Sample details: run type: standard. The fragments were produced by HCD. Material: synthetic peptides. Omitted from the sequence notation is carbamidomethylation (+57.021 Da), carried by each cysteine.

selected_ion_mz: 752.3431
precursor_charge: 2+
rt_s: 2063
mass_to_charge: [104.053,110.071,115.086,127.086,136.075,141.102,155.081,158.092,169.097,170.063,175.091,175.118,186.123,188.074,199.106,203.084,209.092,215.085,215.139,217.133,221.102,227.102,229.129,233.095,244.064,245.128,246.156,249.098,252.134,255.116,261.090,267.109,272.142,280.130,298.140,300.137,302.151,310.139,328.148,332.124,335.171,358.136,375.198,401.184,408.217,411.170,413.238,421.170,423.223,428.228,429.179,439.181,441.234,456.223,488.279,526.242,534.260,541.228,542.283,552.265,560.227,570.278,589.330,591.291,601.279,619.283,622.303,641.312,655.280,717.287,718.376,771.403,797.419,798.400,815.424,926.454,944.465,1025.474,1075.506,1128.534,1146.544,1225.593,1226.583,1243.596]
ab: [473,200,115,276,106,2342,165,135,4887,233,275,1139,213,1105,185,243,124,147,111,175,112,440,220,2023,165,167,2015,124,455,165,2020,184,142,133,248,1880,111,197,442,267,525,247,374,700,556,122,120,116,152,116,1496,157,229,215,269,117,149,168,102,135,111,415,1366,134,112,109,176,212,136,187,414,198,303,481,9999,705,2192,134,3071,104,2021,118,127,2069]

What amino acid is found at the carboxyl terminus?
R, that is, arginine.

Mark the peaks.
104.053	imm M
141.102	internal-PA-CO
158.092	y1-NH3
169.097	internal-PA
175.091	internal-AM-CO
175.118	y1
199.106	internal-EP-CO
203.084	internal-AM
209.092	internal-EP-H2O
215.139	internal-TL
227.102	internal-EP
229.129	y2-NH3
233.095	a2
246.156	y2
261.090	b2
280.130	internal-EPA-H2O
298.140	internal-EPA
300.137	internal-PAM
310.139	internal-PET-H2O
328.148	internal-PET
332.124	internal-AME
375.198	y3
401.184	a4
408.217	y7^2+
411.170	b4-H2O
429.179	b4
441.234	internal-PETL
488.279	y4
570.278	internal-PETLE
589.330	y5
622.303	y11^2+
641.312	internal-PETLEA
718.376	y6
797.419	y7-H2O
798.400	y7-NH3
815.424	y7
926.454	y8-H2O
944.465	y8
1075.506	y9
1128.534	y10-H2O
1146.544	y10
1225.593	y11-H2O
1243.596	y11

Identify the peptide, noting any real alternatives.
#1 MEPAMEPETLEAR	99%

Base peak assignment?
The ion y7 accounts for m/z 815.424: the last 7 residues (PETLEAR), charge 1+.

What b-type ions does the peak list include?
b2 and b4.

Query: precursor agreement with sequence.
The deviation from the calculated m/z of 752.3445 is -1.9 ppm.

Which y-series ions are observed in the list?
y1, y2, y3, y4, y5, y6, y7, y8, y9, y10 and y11.